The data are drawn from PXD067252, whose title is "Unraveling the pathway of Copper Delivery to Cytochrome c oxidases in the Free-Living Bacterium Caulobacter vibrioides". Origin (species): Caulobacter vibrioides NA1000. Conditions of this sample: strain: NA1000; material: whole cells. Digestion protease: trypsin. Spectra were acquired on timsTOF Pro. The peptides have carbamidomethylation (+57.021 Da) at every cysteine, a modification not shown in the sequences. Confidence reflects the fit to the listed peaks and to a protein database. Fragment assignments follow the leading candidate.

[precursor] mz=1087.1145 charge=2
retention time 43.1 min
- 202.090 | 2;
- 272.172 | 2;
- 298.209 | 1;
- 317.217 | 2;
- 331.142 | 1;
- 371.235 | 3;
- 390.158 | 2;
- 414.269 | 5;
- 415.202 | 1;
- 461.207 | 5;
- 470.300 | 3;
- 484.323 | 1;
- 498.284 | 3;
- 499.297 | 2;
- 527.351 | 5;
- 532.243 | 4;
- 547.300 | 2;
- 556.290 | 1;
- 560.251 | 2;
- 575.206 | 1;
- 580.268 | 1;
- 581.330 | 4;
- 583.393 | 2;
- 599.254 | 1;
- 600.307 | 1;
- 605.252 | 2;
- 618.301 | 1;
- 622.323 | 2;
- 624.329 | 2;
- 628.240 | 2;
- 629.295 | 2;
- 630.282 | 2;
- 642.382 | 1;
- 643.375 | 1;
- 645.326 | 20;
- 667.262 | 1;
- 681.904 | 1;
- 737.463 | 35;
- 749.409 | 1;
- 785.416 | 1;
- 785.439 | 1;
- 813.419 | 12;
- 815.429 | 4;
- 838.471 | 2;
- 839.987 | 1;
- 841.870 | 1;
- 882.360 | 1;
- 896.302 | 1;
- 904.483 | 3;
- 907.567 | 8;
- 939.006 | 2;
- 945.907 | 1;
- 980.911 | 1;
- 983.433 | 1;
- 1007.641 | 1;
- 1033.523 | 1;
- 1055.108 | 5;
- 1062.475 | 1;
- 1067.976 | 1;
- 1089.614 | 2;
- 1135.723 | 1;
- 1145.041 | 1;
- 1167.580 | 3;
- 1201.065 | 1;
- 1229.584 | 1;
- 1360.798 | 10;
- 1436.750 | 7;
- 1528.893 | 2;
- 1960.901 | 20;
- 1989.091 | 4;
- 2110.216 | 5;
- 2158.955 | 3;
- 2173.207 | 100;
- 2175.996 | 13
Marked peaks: 272.172 y2 +PR; 371.235 y3 +V; 484.323 y4 +I; 583.393 y5 +V; 737.463 y7 +PG; 907.567 y9 +GI; 1360.798 y14; 1528.893 y16 +PA; 838.471 y17^2 +M[Oxidation]; 1989.091 y20 +LAE; 298.209 b3 +LAL; 498.284 b5 +AE; 645.326 b6 +M[Oxidation]; 813.419 b8 +PA; 1167.580 b12; 1436.750 b15 +VGI; 581.330 b6-64; 470.300 a5; 1055.108 precursor-64^2; 2173.207 precursor; 461.207 int. LAEM[Oxidation]
ID: LALAEM[Oxidation]PAPEGAVGIPGVIVPR (confidence 90%)
Formula: C98H165N25O28S
Precursor error: +7.7 ppm
Backbone bonds with an ion: 12 of 21
Order taken from the database: L1-A2, A4-E5, P7-A8, P9-A12, G14-I15, P16-G17, P21-R22